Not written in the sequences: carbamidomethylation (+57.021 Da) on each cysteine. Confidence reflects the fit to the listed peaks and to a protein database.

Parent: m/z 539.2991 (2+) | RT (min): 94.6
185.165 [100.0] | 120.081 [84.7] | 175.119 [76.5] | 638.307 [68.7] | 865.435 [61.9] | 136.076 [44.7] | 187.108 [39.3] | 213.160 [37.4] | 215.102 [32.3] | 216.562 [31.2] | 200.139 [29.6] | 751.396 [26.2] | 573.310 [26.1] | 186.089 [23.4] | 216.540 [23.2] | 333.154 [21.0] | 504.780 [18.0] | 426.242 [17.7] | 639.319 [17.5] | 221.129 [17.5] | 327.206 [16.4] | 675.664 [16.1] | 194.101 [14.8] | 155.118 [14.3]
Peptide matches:
  LVNIGQFMR [0.98]
Precursor error: +3.3 ppm
Cleavages seen: 4 of 8
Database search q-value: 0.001
From protein: DNA helicase (PMI2478, B4EWU5)
Protein positions: 1996-2004
Organism: Proteus mirabilis
Order not fixed by the main ion series: L1-V2, G5-M8
Annotation: y1 175.12 | y5 638.31 | y6 751.40 | y7 865.44 | b2 213.16 | b3 327.21 | a2 185.17 | internal GQ 186.09 | internal GQF 333.15 | imm(F) 120.08

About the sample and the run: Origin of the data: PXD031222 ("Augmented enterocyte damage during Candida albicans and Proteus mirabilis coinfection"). The study covers Candida albicans and Proteus mirabilis HI4320. Recorded for this sample: strain: HI4320; medium: KBM cell culture medium; treatment: none (unconditioned medium); time: 5 h. The protein sample was treated with trypsin for digestion. Measurements were performed with Q Exactive HF as the instrument.